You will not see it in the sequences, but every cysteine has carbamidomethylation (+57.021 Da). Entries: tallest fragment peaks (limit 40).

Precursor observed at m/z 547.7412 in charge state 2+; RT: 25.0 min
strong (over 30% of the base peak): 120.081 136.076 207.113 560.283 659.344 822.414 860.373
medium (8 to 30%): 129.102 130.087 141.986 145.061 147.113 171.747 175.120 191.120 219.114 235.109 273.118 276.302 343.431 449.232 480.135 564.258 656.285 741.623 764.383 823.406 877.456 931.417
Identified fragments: 175.120 = y1 | 656.285 = y5 | 860.373 = y7 | 931.417 = y8 | 235.109 = b2 | 207.113 = a2 | 120.081 = imm(F) | 136.076 = imm(Y)
Assignment: YAGFSSCFR
P(correct): 98%
Chemical formula: C49H67N13O14S
Precursor mass error: +2.5 ppm
Share of listed intensity explained: 44%
Bonds covered: 4 of 8
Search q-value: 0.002
Order taken from the database: G3-F4, S5-F8

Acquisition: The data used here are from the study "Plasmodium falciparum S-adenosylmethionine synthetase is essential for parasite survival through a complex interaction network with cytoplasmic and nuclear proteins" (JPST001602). Sample details: organism: Plasmodium falciparum; strain: NF54; extract: streptavidin pull-down of biotinylated proteins; method: nanoLC-MS/MS Orbitrap Exploris 480 DDA positive mode. Proteins were subjected to digestion with trypsin. Ions fragmented via HCD.